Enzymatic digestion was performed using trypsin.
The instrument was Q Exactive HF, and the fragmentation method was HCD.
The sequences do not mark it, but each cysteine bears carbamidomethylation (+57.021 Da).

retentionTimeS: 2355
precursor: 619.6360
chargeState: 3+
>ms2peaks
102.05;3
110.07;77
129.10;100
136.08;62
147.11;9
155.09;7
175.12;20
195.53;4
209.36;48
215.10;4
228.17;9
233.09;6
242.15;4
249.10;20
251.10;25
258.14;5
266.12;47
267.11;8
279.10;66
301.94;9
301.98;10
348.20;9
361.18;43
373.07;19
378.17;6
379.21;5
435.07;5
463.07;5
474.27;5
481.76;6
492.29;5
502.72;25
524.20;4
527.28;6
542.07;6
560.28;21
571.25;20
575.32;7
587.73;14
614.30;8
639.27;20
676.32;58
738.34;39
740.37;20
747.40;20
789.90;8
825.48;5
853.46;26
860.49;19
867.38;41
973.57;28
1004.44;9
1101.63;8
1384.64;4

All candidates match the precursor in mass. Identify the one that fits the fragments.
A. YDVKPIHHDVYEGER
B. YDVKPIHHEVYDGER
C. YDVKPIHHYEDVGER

(B)

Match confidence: confident
Peak assignments:
  102.05 imm(E)
  110.07 imm(H)
  136.08 imm(Y)
  175.12 y1
  215.10 int(DV)
  228.17 int(VK)
  249.10 int(HE-H2O)
  251.10 a2
  267.11 int(HE)
  279.10 b2
  348.20 int(PIH)
  361.18 y3
  378.17 b3
  502.72 y8++
  560.28 b9++
  571.25 y9++
  614.30 int(PIHHE)
  639.27 y5
  676.32 y11++
  738.34 y6
  740.37 y12++
  789.90 y13++
  853.46 b7
  867.38 y7
  1004.44 y8